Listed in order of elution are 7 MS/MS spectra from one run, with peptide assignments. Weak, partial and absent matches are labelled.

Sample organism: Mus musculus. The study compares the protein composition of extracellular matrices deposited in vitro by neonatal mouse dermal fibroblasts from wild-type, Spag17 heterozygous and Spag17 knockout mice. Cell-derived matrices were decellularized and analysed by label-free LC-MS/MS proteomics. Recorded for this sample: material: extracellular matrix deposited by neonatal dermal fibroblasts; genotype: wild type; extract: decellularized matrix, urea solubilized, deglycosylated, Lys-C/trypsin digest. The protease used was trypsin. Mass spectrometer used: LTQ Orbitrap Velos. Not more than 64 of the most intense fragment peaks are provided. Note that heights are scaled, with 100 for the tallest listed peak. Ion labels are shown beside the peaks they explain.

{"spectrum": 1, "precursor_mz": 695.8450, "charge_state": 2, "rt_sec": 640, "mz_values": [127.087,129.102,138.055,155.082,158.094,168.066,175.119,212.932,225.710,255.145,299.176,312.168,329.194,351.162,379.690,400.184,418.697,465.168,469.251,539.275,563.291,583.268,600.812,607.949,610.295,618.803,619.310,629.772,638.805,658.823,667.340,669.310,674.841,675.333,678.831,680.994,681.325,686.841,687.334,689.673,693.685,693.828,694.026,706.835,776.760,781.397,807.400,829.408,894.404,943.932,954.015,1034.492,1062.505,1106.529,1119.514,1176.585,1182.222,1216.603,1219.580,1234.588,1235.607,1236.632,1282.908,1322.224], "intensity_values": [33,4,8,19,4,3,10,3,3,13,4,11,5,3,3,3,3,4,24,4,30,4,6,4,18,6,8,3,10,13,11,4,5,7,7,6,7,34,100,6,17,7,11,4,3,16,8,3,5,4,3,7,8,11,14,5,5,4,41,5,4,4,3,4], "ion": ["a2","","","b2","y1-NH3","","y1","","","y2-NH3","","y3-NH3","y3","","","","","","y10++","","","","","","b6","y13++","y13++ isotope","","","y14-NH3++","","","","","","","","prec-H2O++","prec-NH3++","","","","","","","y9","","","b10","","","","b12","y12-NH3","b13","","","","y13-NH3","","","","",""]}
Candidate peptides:
- GPP[Oxidation]GERGGP[Oxidation]GPAGPR (75%)

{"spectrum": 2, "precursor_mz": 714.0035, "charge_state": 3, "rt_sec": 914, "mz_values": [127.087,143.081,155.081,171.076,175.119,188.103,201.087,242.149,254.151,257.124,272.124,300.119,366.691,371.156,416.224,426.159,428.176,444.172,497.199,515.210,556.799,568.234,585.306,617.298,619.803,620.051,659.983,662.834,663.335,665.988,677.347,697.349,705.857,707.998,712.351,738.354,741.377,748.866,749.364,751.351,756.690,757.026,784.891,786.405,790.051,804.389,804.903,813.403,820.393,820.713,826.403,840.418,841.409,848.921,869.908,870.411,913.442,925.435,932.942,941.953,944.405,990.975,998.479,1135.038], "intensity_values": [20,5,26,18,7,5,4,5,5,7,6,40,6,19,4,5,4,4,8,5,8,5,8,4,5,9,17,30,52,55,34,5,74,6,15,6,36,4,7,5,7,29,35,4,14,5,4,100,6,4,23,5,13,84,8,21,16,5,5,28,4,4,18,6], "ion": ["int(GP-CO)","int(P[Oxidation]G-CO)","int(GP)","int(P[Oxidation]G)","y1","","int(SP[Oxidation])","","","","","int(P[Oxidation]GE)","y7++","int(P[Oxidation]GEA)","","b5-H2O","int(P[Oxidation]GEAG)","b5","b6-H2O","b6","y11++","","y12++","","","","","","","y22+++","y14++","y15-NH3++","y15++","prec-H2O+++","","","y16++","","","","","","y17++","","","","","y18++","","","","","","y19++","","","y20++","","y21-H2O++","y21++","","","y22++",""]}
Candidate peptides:
- GSP[Oxidation]GEAGSAGP[Oxidation]AGPP[Oxidation]GLRGSP[Oxidation]GSR (60%)
- GSP[Oxidation]GEAGSAGP[Oxidation]AGP[Oxidation]P[Oxidation]GLRGSPGSR (10%)
Positional isomers that this scan does not fully resolve.

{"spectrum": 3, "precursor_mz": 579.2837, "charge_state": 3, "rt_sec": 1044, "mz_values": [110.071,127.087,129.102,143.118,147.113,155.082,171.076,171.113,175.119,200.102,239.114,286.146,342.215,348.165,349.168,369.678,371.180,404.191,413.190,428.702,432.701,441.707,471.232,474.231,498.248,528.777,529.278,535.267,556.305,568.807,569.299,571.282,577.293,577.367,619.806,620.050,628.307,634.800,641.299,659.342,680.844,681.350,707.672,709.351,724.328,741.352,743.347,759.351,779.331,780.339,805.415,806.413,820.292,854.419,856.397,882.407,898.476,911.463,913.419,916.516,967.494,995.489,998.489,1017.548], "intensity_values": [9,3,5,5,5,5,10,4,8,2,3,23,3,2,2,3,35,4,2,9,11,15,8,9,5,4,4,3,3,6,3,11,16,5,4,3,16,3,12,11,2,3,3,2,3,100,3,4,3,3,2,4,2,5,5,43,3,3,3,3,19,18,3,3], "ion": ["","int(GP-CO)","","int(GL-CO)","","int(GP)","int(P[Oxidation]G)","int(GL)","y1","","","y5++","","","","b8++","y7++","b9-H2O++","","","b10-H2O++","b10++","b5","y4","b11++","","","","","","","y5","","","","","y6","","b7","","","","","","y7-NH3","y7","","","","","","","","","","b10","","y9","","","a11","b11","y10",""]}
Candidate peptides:
- GARGEP[Oxidation]GPSGLP[Oxidation]GPP[Oxidation]GER (70%)

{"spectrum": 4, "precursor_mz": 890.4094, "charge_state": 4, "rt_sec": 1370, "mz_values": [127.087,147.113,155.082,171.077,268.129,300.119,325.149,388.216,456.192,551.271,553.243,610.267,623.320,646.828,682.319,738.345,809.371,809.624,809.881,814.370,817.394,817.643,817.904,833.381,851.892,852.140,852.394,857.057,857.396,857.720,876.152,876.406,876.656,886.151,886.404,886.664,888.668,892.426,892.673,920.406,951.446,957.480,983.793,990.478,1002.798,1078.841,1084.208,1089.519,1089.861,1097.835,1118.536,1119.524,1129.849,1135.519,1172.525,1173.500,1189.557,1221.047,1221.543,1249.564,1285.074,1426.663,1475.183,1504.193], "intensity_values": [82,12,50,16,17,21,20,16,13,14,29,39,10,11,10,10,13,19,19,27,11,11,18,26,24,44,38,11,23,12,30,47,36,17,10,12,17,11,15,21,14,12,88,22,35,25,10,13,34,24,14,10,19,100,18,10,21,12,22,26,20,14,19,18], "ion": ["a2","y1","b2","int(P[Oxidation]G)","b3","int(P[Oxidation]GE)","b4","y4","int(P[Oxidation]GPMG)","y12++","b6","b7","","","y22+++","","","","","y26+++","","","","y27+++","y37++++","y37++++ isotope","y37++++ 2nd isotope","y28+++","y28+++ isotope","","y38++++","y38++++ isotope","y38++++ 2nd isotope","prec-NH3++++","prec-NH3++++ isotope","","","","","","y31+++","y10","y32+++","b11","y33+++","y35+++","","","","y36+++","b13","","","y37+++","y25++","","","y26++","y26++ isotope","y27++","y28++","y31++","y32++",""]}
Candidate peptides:
- GPP[Oxidation]GPMGPP[Oxidation]GLAGPP[Oxidation]GESGREGSP[Oxidation]GAEGSP[Oxidation]GRDGAP[Oxidation]GAK (35%)

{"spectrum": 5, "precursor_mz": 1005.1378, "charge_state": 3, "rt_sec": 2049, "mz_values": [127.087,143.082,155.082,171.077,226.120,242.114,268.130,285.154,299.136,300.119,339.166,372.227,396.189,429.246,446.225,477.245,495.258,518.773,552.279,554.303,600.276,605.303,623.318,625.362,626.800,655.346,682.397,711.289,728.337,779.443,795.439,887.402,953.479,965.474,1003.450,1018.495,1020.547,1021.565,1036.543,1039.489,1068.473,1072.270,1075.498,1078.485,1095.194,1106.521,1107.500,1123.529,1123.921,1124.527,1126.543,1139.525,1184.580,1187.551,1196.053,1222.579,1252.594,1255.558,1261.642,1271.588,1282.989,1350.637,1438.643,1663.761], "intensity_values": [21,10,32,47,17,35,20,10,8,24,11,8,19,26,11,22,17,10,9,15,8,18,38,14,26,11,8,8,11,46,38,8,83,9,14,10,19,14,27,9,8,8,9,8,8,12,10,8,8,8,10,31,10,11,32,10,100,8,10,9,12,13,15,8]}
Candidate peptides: unknown

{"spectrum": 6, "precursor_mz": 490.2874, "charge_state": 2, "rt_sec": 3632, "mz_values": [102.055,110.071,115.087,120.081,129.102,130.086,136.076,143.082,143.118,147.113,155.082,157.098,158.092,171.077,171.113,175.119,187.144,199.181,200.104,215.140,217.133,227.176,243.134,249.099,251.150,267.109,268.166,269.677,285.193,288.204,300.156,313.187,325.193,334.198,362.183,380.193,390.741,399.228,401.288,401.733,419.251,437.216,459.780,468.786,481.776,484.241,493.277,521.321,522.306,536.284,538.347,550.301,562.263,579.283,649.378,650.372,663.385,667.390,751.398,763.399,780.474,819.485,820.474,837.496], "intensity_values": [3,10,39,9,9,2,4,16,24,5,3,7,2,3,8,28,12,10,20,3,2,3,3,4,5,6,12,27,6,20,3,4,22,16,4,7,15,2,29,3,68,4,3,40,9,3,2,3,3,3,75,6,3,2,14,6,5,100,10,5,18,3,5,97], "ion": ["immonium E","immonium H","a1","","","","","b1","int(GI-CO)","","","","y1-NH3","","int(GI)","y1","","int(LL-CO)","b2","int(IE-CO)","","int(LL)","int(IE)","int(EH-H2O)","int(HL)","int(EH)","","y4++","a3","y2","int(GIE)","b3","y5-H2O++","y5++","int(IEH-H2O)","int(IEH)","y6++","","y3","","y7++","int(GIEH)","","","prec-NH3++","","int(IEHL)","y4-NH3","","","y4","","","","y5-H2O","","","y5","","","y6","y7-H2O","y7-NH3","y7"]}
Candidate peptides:
- [Carbamyl]-VGIEHLLR (85%)
Calculated monoisotopic mass: 978.5611 Da; Mass error: -0.8 ppm

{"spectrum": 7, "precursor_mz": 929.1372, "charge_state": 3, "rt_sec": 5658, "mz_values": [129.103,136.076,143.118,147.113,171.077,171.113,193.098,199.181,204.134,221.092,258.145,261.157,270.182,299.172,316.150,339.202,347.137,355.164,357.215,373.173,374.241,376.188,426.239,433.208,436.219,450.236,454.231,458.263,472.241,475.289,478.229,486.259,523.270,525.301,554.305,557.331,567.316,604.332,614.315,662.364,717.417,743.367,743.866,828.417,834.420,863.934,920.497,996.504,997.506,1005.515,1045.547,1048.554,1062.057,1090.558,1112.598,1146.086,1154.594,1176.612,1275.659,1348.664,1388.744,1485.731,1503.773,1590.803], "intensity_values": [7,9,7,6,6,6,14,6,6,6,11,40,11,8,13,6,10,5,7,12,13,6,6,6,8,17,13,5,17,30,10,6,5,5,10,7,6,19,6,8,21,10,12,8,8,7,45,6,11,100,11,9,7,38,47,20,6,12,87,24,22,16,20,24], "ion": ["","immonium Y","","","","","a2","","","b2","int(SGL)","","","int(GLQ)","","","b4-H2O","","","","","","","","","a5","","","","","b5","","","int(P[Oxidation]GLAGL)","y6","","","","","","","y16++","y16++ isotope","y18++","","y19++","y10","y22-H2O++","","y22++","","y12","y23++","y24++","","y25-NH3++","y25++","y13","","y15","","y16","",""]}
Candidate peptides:
- GYSGLQGLP[Oxidation]GLAGLHGDQGAP[Oxidation]GPVGPAGPR (35%)